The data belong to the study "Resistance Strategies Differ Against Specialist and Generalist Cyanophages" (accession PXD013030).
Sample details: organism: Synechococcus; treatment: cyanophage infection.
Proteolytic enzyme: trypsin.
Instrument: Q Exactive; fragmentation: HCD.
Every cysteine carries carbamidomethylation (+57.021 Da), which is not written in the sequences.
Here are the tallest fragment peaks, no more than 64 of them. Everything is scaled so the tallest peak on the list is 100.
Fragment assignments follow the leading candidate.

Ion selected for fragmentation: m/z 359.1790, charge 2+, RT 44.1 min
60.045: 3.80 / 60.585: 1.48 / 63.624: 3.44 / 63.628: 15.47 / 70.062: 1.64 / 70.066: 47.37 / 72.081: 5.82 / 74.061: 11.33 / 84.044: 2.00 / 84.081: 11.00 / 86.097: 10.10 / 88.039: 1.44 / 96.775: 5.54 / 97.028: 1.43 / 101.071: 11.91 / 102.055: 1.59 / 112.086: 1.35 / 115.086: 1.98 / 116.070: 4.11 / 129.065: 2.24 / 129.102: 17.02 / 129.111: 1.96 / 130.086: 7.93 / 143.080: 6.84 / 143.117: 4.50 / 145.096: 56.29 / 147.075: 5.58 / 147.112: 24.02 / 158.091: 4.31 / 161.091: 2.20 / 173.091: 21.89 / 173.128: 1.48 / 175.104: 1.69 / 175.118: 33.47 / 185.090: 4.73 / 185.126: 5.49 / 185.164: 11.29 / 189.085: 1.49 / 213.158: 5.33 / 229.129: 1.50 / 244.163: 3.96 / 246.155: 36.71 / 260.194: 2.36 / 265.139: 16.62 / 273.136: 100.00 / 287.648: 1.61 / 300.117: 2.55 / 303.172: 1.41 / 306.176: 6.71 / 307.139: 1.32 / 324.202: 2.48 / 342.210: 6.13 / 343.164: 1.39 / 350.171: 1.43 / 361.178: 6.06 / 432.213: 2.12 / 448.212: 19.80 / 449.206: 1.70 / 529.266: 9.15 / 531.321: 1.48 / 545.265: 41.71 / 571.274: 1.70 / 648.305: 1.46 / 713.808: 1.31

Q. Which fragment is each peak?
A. y1 +R = 175.118, y2 +A = 246.155, y3 +G = 303.172, y4 +E = 432.213, y5 +P = 529.266, y5++ = 265.139, b2 +ST = 189.085, y1-NH3 = 158.091, y2-NH3 = 229.129, a1 = 60.045, a2 = 161.091, p-H2O++ = 350.171, P immonium = 70.066, T immonium = 74.061, E-H2O immonium = 84.044, E immonium = 102.055, R-NH3 immonium = 112.086, R immonium = 129.111

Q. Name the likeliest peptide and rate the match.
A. STPEGAR (very high, 98%)

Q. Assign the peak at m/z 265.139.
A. It is y5++ at m/z 265.139: the last 5 residues (PEGAR), charge 2+.

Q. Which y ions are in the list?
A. y1, y2, y3, y4 and y5.

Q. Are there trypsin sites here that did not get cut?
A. There are none.